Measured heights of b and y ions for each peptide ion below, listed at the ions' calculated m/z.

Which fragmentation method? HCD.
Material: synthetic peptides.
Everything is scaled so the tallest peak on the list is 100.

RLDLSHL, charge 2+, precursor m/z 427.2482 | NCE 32
132.10/8 (y1)
269.16/20 (y2)
270.19/2 (b2)
356.19/5 (y3)
361.70/15 (b6²⁺)
385.22/34 (b3)
469.28/2 (y4)
498.30/22 (b4)
585.34/100 (b5)
722.39/13 (b6)

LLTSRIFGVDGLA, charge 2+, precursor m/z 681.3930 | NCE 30
203.14/17 (y2)
227.18/28 (b2)
260.16/4 (y3)
328.22/3 (b3)
375.19/5 (y4)
444.77/2 (b8²⁺)
474.26/2 (y5)
494.30/2 (b9²⁺)
531.28/3 (y6)
551.82/5 (b10²⁺)
580.33/12 (b11²⁺)
678.35/3 (y7)
684.44/10 (b6)
791.43/11 (y8)
831.51/24 (b7)
888.53/14 (b8)
947.53/2 (y9)
987.60/30 (b9)
1034.56/5 (y10)
1102.63/19 (b10)
1135.61/25 (y11)
1159.65/100 (b11)
1248.69/2 (y12)
1272.73/2 (b12)

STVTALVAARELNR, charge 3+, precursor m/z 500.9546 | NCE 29
175.12/2 (y1)
189.09/13 (b2)
389.20/2 (b4)
415.24/3 (y7²⁺)
464.77/7 (y8²⁺)
521.31/15 (y9²⁺)
556.83/32 (y10²⁺)
607.35/100 (y11²⁺)
656.89/68 (y12²⁺)
707.41/3 (y13²⁺)